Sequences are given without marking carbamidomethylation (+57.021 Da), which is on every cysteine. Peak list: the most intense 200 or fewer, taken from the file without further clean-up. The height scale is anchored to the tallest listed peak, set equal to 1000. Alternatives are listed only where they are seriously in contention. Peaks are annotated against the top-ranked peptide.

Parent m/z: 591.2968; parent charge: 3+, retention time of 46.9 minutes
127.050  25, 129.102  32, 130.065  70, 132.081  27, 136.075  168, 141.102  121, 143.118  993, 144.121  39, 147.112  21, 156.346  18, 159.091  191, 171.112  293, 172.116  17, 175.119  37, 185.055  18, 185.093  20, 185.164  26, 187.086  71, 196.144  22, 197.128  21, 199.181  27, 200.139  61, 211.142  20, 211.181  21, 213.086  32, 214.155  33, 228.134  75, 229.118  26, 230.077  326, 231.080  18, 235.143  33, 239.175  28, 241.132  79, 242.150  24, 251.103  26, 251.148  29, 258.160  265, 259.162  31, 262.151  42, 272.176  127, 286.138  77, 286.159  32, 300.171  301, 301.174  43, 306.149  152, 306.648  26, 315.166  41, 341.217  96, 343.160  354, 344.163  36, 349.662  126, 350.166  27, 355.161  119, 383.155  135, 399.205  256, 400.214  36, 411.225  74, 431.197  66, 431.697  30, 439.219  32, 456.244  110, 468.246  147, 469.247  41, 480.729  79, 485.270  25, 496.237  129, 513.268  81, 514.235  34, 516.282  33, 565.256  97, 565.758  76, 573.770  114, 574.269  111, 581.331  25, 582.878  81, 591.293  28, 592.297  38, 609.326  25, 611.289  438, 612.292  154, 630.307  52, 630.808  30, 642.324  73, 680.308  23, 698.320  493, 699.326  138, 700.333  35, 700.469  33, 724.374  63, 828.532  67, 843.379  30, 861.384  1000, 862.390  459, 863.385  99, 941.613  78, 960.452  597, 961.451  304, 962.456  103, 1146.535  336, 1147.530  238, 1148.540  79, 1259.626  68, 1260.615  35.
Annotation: [(136.075, "Y immonium"), (143.118, "a2"), (144.121, "a2 M+1"), (159.091, "W immonium"), (171.112, "b2"), (172.116, "b2 M+1"), (175.119, "y1"), (185.093, "int SP"), (200.139, "int NL-CO"), (213.086, "int PD"), (228.134, "int NL"), (229.118, "int LD"), (230.077, "int DN"), (231.080, "int DN M+1"), (251.103, "int YS"), (262.151, "y2"), (272.176, "int LW-CO"), (286.138, "b3"), (300.171, "int LW"), (301.174, "int LW M+1"), (306.149, "y5^2"), (306.648, "y5^2 M+1"), (341.217, "int NLL"), (343.160, "int LDN"), (344.163, "int LDN M+1"), (349.662, "y6^2"), (350.166, "y6^2 M+1"), (383.155, "b4-NH3"), (399.205, "y3"), (431.197, "y7^2"), (431.697, "y7^2 M+1"), (456.244, "int LDNL"), (480.729, "y8^2"), (485.270, "a5"), (496.237, "b5-NH3"), (513.268, "b5"), (514.235, "y4"), (565.256, "y9-NH3^2"), (565.758, "y9-NH3^2 M+1"), (573.770, "y9^2"), (574.269, "y9^2 M+1"), (591.293, "precursor^3"), (609.326, "b6-NH3"), (611.289, "y5"), (612.292, "y5 M+1"), (630.307, "y10^2"), (630.808, "y10^2 M+1"), (680.308, "y6-H2O"), (698.320, "y6"), (699.326, "y6 M+1"), (700.333, "y6 M+2"), (843.379, "y7-H2O"), (861.384, "y7"), (862.390, "y7 M+1"), (960.452, "y8"), (961.451, "y8 M+1"), (962.456, "y8 M+2"), (1146.535, "y9"), (1147.530, "y9 M+1"), (1148.540, "y9 M+2"), (1259.626, "y10")]
Proposed sequence: GLDNLLWVYSPDHSR (prob. 99%)
Modified residues: none; Molecular formula: C80H118N22O24; Calculated monoisotopic mass: 1770.8689 Da; Precursor mass error: -0.2 ppm; Bond coverage: 12 of 14

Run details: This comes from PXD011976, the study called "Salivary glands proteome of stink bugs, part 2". Organism(s): Nezara viridula. Conditions of this sample: material: salivary glands; sex and stage: mature female; extract: soluble protein extract, trypsin digest. Digestion: trypsin. The peptides were measured on Q Exactive Plus.